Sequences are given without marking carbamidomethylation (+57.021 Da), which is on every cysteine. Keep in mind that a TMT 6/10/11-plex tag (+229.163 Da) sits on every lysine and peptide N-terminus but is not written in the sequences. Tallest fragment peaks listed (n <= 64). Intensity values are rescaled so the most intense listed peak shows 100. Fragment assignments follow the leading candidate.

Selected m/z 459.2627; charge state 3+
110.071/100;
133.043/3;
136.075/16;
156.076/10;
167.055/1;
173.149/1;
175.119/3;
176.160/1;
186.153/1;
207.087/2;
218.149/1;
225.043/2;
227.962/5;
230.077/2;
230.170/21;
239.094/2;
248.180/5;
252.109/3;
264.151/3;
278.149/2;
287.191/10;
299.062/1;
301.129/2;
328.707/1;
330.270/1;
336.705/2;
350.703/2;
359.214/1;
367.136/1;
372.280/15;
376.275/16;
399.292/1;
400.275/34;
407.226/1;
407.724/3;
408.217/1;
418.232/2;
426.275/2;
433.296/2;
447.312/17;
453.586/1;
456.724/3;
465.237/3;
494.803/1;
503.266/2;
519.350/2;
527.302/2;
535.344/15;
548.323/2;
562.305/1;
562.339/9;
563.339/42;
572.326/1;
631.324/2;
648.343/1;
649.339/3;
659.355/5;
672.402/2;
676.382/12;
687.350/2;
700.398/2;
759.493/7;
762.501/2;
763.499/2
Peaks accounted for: [(376.275, "y1+"), (447.312, "y2+"), (562.339, "y3+"), (676.382, "y4+"), (407.226, "y5++"), (287.191, "b1+"), (400.275, "b2+"), (563.339, "b3+"), (700.398, "b4+"), (350.703, "b4++"), (407.724, "b5++"), (465.237, "b6++"), (659.355, "y4-NH3+"), (456.724, "b6-NH3++"), (372.280, "a2+"), (535.344, "a3+"), (672.402, "a4+"), (453.586, "precursor-NH3+++"), (230.077, "ND internal"), (252.109, "HN internal"), (301.129, "YH internal"), (367.136, "HND internal"), (110.071, "imm(H)"), (136.075, "imm(Y)"), (230.170, "whole tag")]
Assignment: GIYHNDAK 0.99
Calculated mass: 1374.7661 Da
Share of listed intensity explained: 79%
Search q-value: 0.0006
Measured neutral mass: 1374.766 Da
Residues the ladder does not order: none

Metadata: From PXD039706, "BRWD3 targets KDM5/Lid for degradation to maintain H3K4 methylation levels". The sample was taken from Drosophila melanogaster. Recorded for this sample: material: embryos; time: 18-24 h after egg laying; extract: anti-HA immunoprecipitation; mixed conditions: BRWD3-HA IP and Oregon-R control IP, 3 replicates each. The proteins had been digested by trypsin. Note that the data were acquired on Orbitrap Fusion with HCD fragmentation.